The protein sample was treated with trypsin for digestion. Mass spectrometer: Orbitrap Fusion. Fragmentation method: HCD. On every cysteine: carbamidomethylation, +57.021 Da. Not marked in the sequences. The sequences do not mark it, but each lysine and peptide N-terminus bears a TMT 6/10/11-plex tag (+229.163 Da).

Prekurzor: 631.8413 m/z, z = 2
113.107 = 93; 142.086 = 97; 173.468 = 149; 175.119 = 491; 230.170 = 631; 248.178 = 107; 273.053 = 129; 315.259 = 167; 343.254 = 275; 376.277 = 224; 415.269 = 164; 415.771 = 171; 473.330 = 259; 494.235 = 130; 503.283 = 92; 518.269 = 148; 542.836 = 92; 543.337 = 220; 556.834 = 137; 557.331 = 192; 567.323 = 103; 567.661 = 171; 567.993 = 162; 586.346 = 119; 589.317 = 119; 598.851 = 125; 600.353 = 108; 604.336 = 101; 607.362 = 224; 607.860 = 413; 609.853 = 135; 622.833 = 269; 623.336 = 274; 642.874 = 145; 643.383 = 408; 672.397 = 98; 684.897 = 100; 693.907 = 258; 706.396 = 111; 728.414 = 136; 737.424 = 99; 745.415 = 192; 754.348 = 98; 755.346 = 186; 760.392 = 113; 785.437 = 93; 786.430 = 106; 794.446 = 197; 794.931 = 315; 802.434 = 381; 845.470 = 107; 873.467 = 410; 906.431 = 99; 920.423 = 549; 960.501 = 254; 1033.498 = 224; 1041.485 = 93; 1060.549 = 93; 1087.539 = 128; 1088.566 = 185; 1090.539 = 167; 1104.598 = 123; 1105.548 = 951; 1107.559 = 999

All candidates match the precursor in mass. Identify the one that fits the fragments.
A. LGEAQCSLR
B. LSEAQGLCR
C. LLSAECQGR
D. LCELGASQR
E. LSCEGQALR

Option: D; peptide: LCELGASQR. Matching b and y ions: 6 for A, 4 for B, 4 for C, 11 for D and 4 for E.

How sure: near certain
Annotation:
175.119: y1
518.269: y5
760.392: y7
920.423: y8
343.254: b1
503.283: b2
745.415: b4
802.434: b5
873.467: b6
960.501: b7
1088.566: b8
315.259: a1
604.336: a3
845.470: a6
622.833: precursor-H2O²⁺
230.170: cleaved tag
623.336: precursor-H2O²⁺ iso1